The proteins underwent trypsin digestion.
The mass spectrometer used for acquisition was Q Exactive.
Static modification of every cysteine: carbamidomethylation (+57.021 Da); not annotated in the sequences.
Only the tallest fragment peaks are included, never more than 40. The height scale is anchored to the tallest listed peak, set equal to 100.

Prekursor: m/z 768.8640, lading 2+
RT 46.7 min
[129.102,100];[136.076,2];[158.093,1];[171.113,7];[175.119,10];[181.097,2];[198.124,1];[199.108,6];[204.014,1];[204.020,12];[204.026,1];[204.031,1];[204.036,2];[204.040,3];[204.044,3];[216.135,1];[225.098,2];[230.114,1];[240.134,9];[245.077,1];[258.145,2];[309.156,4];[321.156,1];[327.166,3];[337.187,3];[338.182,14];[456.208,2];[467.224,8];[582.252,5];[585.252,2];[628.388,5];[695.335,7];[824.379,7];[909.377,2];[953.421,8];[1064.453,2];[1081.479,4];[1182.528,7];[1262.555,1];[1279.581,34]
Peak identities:
y1 +R: 175.12
y2 +Y: 338.18
y3 +E: 467.22
y4 +D: 582.25
y5 +I: 695.34
y6 +E: 824.38
y7 +E: 953.42
y8 +Q: 1081.48
y9 +T: 1182.53
y10 +P: 1279.58
b2 +[Acetyl]-SK: 258.15
y1-17: 158.09
y2-17: 321.16
y8-17: 1064.45
y10-17: 1262.56
b2-18: 240.13
b3-18: 337.19
int. PT-28: 171.11
int. PT-18: 181.10
int. PT: 199.11
int. TQ: 230.11
int. DE: 245.08
int. PTQ-18: 309.16
int. PTQ: 327.17
int. PTQE: 456.21
int. PTQEE: 585.25
immonium Y: 136.08
Potential peptides:
- [Acetyl]-SKPTQEEIDEYR, 99%
Formula: C65H101N17O26
Calculated monoisotopic mass: 1535.7104 Da
Mass error: +2.0 ppm
Precursor neutral mass: 1535.713 Da